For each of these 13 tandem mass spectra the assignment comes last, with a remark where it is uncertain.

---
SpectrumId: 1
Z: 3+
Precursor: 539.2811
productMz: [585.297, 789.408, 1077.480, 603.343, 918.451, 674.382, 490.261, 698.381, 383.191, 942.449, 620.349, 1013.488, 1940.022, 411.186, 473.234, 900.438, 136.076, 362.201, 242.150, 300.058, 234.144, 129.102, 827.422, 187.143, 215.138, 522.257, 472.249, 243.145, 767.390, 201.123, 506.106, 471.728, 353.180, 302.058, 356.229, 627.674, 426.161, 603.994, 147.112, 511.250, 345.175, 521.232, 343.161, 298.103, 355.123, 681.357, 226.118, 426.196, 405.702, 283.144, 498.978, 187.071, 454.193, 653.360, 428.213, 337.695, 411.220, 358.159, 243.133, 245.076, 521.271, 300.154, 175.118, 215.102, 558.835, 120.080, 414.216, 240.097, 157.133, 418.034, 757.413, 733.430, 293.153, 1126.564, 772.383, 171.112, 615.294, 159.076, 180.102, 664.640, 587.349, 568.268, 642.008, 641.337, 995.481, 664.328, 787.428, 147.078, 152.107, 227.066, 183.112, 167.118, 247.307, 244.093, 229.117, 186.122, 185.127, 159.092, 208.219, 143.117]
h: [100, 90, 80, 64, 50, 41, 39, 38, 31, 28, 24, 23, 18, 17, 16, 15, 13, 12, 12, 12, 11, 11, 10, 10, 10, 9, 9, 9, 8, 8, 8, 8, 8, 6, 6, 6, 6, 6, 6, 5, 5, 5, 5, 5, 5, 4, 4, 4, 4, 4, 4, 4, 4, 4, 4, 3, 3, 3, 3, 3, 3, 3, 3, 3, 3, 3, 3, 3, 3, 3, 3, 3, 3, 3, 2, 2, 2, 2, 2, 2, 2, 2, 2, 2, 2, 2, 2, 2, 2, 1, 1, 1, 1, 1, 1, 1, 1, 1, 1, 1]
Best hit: unidentified
Precursor neutral mass: 1614.821 Da

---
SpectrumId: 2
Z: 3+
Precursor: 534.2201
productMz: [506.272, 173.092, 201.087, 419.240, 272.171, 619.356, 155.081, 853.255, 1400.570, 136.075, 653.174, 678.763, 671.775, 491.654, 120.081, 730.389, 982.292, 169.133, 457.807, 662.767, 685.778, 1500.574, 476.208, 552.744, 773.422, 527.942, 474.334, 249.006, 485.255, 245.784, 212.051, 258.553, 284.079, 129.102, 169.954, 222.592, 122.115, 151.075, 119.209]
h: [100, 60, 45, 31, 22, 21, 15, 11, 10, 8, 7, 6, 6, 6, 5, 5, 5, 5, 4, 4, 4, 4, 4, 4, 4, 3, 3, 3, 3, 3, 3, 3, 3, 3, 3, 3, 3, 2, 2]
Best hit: AEAEAQAEELSFPR and an iron(III) ion in place of three protons (+52.911 Da), position not fixed by the fragments - 40%; else something else - 60%
Precursor neutral mass: 1599.638 Da
Annotation:
- 120.081: imm(F)
- 173.092: a2
- 201.087: b2
- 272.171: y2
- 419.240: y3
- 506.272: y4
- 619.356: y5
- 730.389: y6-18
- 853.255: b8
- 982.292: b9
- 1400.570: y12

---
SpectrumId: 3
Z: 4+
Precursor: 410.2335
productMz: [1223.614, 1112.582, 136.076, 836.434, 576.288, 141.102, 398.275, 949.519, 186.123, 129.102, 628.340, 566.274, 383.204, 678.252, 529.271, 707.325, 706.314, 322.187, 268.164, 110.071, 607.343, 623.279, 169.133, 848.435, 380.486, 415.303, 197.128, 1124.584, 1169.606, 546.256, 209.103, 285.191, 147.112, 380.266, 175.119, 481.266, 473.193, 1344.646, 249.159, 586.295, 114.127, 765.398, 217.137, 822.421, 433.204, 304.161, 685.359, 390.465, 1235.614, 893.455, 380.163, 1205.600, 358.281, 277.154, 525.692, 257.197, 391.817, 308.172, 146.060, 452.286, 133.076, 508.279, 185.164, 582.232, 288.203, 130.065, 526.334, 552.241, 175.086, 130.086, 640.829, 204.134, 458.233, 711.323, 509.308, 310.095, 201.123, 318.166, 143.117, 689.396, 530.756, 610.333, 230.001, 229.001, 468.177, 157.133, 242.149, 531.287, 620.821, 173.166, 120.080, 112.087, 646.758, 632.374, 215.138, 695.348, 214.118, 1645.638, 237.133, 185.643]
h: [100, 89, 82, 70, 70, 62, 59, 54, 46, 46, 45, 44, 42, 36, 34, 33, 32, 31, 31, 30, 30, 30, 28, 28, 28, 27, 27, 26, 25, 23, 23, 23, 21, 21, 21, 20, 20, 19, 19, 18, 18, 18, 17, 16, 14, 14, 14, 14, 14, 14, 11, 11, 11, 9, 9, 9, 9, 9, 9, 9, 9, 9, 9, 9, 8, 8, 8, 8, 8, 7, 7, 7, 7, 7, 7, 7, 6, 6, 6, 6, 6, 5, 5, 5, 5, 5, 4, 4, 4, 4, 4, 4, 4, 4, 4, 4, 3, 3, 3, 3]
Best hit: (+57.02)-KVIQYLAHVASSHK - 70%; else K(+57.02)VIQYLAHVASSHK - 20%
Localization is not certain.
Precursor neutral mass: 1636.905 Da
Annotation (best match):
- 110.071: imm(H)
- 129.102: y1-18
- 130.086: y1-17
- 136.076: imm(Y)
- 147.112: y1
- 186.123: b1
- 209.103: int. AH
- 237.133: int. HV
- 242.149: int. IQ
- 249.159: int. YL-28
- 257.197: a2
- 268.164: b2-17
- 277.154: int. YL
- 285.191: b2
- 308.172: int. AHV
- 322.187: int. LAH
- 380.266: b3-18
- 383.204: y7^2+
- 398.275: b3
- 458.233: y4
- 509.308: b4-17
- 526.334: b4
- 529.271: y5
- 610.333: y6-18
- 620.821: y11^2+
- 628.340: y6
- 689.396: b5
- 765.398: y7
- 836.434: y8
- 949.519: y9
- 1112.582: y10
- 1223.614: y11-17

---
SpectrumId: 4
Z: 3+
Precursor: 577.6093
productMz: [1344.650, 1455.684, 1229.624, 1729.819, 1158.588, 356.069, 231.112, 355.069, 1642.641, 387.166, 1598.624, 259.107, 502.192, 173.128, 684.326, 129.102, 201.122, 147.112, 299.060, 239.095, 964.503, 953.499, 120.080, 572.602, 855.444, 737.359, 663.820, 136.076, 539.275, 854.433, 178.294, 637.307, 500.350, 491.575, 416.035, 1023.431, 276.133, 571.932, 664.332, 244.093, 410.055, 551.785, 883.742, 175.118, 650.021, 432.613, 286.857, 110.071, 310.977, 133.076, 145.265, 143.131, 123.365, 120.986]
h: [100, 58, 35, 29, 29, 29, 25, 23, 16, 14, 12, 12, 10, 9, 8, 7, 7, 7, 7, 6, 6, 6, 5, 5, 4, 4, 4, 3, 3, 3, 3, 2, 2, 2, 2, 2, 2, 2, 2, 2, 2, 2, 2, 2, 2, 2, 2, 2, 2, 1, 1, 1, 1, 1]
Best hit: QFQ(-17.03)DAGHFDAENIKK - 35%; else something else - 65%
Precursor neutral mass: 1729.806 Da
Annotation:
- 110.071: imm(H)
- 120.080: imm(F)
- 129.102: y1-18
- 147.112: y1
- 244.093: int. EN
- 259.107: b2-17
- 276.133: b2
- 387.166: b3
- 502.192: b4
- 571.932: p-17^3+
- 663.820: y12-18^2+
- 964.503: y8
- 1158.588: y10
- 1229.624: y11
- 1344.650: y12
- 1455.684: y13

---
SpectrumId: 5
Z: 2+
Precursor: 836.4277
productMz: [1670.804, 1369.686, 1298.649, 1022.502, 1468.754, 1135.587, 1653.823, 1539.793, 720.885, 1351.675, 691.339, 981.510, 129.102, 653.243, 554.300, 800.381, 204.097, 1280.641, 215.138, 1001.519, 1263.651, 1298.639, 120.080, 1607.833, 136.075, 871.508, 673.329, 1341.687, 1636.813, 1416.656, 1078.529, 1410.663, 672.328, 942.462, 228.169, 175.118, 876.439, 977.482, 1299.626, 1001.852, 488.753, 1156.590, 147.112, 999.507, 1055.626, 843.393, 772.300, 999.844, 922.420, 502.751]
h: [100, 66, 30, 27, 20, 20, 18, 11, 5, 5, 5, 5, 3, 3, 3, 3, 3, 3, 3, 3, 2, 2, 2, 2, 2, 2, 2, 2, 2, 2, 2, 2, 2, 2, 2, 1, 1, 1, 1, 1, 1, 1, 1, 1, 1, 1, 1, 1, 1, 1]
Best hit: ELYERPPHLYAVAN - 99%
Theoretical neutral mass: 1670.8417 Da; Intensity explained: 53%; Protein's organism: Mus musculus; Precursor neutral mass: 1670.841 Da
Annotation:
- 136.075: imm(Y)
- 204.097: y2
- 215.138: a2
- 502.751: b8-18^2+
- 673.329: b5-18
- 691.339: b5
- 981.510: y9
- 1022.502: b8
- 1135.587: b9
- 1280.641: b10-18
- 1298.649: b10
- 1341.687: a11
- 1351.675: b11-18
- 1369.686: b11
- 1468.754: b12
- 1539.793: b13

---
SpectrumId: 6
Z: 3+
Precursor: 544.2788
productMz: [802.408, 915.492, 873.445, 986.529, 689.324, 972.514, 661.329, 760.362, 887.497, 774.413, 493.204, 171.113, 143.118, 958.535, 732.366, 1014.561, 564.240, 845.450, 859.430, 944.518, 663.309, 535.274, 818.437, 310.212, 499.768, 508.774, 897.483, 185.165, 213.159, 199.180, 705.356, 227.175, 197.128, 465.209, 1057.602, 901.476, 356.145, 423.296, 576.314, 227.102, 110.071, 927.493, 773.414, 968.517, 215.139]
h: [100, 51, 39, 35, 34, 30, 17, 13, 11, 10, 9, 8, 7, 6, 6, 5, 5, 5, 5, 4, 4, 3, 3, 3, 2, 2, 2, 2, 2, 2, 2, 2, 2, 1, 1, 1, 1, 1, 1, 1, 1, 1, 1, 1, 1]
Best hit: no peptide assigned
Precursor neutral mass: 1629.815 Da

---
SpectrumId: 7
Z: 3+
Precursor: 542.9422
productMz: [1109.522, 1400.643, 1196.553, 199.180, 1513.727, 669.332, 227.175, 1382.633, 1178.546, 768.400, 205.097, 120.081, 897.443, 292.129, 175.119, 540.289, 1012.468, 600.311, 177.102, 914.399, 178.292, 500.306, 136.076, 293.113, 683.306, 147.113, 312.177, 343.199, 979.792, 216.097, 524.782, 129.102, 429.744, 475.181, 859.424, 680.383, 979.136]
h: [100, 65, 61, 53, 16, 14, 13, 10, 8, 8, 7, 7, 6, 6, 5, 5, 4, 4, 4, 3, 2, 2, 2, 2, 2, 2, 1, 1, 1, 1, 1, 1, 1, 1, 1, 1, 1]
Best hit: IIGFSPDEVES(+27.99)IHR - 90%
Theoretical neutral mass: 1625.8049 Da; Intensity explained: 93%; Protein's organism: Mus musculus; Precursor neutral mass: 1625.805 Da
Annotation:
- 120.081: imm(F)
- 175.119: y1
- 177.102: int. GF-28
- 199.180: a2
- 205.097: int. GF
- 227.175: b2
- 292.129: int. GFS
- 312.177: y2
- 540.289: y4
- 669.332: y5
- 768.400: y6
- 859.424: b8
- 897.443: y7
- 1012.468: y8
- 1109.522: y9
- 1178.546: y10-18
- 1196.553: y10
- 1382.633: y12-18
- 1400.643: y12
- 1513.727: y13

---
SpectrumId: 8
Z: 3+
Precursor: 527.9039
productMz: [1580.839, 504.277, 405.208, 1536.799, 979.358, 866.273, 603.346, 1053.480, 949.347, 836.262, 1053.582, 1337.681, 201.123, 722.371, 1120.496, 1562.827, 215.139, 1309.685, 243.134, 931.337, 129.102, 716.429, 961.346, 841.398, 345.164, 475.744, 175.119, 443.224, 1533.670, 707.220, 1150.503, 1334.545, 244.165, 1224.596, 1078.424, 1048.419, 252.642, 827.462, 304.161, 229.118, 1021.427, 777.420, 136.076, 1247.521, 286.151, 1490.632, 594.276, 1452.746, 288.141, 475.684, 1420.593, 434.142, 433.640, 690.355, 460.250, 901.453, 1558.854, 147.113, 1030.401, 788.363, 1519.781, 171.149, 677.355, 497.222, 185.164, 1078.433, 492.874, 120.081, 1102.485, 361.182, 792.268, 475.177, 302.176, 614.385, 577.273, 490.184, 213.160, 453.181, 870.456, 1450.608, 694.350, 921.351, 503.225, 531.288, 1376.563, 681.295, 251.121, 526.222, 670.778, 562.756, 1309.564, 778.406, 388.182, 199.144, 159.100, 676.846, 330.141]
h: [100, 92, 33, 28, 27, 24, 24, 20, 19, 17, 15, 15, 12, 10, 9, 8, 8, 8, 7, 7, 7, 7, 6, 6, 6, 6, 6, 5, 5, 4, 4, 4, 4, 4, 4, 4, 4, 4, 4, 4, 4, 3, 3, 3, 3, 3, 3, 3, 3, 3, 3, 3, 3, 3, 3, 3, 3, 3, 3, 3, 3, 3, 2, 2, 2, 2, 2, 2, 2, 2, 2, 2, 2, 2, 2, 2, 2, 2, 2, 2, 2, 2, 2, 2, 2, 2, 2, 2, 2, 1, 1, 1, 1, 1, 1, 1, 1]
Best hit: IEESPGAELVVTER, carrying an iron(III) ion in place of three protons (+52.911 Da) at an undetermined site - 90%
Protein's organism: Mus musculus; Precursor neutral mass: 1580.690 Da
Annotation:
- 175.119: y1
- 215.139: a2
- 243.134: b2
- 252.642: y4^2+
- 286.151: y2-18
- 302.176: y5^2+
- 304.161: y2
- 388.182: y3-17
- 405.208: y3
- 504.277: y4
- 603.346: y5
- 716.429: y6
- 866.273: b8
- 961.346: b9-18
- 979.358: b9
- 1078.424: b10
- 1450.608: y13-18

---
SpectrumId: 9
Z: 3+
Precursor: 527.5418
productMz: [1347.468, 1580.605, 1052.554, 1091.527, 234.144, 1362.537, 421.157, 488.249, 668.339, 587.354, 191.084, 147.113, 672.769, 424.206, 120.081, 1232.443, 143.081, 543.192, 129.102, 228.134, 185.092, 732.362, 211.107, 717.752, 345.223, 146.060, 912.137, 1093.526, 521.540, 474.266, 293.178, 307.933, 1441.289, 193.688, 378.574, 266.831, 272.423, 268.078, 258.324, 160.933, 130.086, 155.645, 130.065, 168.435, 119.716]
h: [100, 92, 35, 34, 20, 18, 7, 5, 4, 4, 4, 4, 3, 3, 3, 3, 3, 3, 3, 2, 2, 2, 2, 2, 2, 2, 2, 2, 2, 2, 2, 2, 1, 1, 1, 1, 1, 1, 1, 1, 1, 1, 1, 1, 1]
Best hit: SMIQEVDEDFDSK + a calcium ion in place of two protons (+37.947 Da) (site open) - 35%; else something else - 65%
Precursor neutral mass: 1579.604 Da
Annotation:
- 120.081: imm(F)
- 129.102: y1-18
- 130.086: y1-17
- 147.113: y1
- 191.084: a2
- 234.144: y2
- 521.540: p-18^3+
- 672.769: y11-18^2+
- 1232.443: b10
- 1347.468: b11
- 1362.537: y11
- 1580.605: p

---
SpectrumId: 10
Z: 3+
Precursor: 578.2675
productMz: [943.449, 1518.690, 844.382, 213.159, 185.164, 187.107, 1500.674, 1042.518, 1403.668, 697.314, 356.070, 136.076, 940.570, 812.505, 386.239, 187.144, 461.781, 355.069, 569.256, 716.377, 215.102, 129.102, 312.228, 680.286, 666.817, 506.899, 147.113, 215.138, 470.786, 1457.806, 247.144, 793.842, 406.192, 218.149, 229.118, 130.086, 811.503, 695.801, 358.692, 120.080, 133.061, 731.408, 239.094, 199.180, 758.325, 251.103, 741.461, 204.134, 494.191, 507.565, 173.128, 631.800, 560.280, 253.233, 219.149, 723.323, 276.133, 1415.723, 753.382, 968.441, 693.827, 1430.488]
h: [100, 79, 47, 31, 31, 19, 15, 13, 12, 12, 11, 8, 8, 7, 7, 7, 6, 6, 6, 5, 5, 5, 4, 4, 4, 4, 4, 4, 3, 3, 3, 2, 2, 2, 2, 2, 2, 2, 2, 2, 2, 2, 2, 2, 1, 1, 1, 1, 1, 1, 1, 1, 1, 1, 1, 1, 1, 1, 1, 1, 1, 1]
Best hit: DVDAAYMNKVELQAK plus a calcium ion in place of two protons (+37.947 Da), site not determined - 35%; else something else - 65%
Precursor neutral mass: 1731.781 Da
Annotation:
- 129.102: y1-18
- 130.086: y1-17
- 136.076: imm(Y)
- 147.113: y1
- 187.107: a2
- 215.102: b2
- 218.149: y2
- 506.899: y13^3+
- 666.817: y11^2+
- 693.827: y12-17^2+
- 758.325: b13^2+
- 793.842: b14^2+
- 1403.668: y12
- 1500.674: y13-18
- 1518.690: y13

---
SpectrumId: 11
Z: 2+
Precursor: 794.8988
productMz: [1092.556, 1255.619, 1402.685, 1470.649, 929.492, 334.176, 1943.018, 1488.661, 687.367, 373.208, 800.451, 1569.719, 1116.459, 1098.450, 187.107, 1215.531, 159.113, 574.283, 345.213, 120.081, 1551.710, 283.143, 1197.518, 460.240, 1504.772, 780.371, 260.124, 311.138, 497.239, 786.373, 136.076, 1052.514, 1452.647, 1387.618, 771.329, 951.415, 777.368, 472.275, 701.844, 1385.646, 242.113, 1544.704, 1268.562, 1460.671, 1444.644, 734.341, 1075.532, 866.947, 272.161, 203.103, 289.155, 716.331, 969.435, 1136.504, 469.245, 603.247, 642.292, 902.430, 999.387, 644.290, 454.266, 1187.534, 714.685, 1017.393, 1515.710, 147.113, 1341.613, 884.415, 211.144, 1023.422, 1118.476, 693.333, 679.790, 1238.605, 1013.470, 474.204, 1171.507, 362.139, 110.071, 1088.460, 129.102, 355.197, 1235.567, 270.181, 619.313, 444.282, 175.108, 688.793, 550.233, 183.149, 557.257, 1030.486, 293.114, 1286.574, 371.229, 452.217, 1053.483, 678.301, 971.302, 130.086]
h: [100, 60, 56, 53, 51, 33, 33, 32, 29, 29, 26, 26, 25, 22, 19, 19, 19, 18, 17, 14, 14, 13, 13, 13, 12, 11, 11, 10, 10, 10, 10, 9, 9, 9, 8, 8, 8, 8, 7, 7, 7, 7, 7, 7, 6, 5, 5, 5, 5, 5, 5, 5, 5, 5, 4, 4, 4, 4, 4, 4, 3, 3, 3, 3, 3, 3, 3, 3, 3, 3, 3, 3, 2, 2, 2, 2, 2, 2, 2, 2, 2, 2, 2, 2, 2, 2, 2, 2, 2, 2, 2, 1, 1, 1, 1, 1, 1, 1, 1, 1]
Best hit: SVFYYEILNSPEK - 99%
Theoretical neutral mass: 1587.7821 Da; Intensity explained: 53%; Precursor neutral mass: 1587.783 Da
Annotation:
- 120.081: imm(F)
- 129.102: y1-18
- 130.086: y1-17
- 136.076: imm(Y)
- 147.113: y1
- 159.113: a2
- 187.107: b2
- 283.143: int. FY-28
- 293.114: int. YE
- 311.138: int. FY
- 334.176: b3
- 355.197: y3-18
- 373.208: y3
- 460.240: y4
- 469.245: a4
- 474.204: int. FYY
- 497.239: b4
- 557.257: y5-17
- 574.283: y5
- 603.247: int. FYYE
- 619.313: y10-18^2+
- 642.292: b5-18
- 687.367: y6
- 693.333: y11-17^2+
- 701.844: y11^2+
- 771.329: b6-18
- 800.451: y7
- 884.415: b7-18
- 902.430: b7
- 929.492: y8
- 1075.532: y9-17
- 1092.556: y9
- 1255.619: y10
- 1402.685: y11

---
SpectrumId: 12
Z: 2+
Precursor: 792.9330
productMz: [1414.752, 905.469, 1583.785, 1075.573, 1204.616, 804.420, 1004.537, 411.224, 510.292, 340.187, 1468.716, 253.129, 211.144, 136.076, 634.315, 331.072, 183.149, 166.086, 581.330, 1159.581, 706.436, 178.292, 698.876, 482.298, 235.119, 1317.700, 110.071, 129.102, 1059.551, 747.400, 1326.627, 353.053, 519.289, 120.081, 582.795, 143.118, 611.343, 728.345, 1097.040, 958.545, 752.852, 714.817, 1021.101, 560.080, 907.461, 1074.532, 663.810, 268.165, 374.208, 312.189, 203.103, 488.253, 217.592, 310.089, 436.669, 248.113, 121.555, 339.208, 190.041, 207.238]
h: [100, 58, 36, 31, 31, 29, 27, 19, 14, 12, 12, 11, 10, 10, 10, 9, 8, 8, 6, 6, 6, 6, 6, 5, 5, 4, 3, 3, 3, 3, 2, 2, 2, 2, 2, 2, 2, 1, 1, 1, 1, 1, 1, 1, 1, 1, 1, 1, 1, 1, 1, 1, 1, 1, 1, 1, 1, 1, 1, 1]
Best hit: AVPLEAVTGLS(+27.99)VTSGR - 80%; else something else - 20%
Precursor neutral mass: 1583.851 Da
Annotation:
- 143.118: a2
- 183.149: int. PL-28
- 211.144: int. PL
- 268.165: b3
- 340.187: int. PLE
- 411.224: int. PLEA
- 482.298: a5
- 510.292: b5
- 519.289: y5
- 581.330: b6
- 611.343: int. PLEAVT
- 634.315: y6
- 698.876: y14-18^2+
- 747.400: y7
- 804.420: y8
- 905.469: y9
- 1004.537: y10
- 1075.573: y11
- 1204.616: y12
- 1317.700: y13
- 1414.752: y14

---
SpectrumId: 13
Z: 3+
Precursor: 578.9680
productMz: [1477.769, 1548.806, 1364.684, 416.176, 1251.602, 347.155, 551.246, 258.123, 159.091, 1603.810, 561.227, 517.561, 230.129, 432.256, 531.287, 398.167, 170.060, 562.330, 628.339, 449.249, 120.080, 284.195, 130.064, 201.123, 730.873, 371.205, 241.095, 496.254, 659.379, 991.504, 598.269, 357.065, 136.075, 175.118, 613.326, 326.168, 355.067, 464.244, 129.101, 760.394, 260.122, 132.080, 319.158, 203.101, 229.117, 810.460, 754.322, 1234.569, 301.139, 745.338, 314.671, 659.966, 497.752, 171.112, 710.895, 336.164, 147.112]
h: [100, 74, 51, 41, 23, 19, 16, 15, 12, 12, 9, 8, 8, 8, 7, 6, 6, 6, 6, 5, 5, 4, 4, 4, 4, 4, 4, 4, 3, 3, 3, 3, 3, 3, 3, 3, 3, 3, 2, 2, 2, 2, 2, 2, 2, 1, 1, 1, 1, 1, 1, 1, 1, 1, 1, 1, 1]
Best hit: WALLQEQGQNLGVTR + a sodium ion in place of a proton (+21.982 Da) (site open) - 90%
Precursor neutral mass: 1733.882 Da
Annotation:
- 159.091: imm(W)
- 171.112: int. LG
- 175.118: y1
- 201.123: int. VT
- 230.129: a2
- 258.123: b2
- 371.205: b3
- 432.256: y4
- 659.379: y6
- 730.873: y13-17^2+
- 1234.569: y11-17
- 1251.602: y11
- 1364.684: y12
- 1477.769: y13
- 1548.806: y14

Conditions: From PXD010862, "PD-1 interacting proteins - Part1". Organism: Mus musculus. The protein sample was treated with trypsin for digestion. Instrument used: Orbitrap Fusion Lumos. Where isotope peaks gave a fragment's charge, it was converted to its singly charged m/z.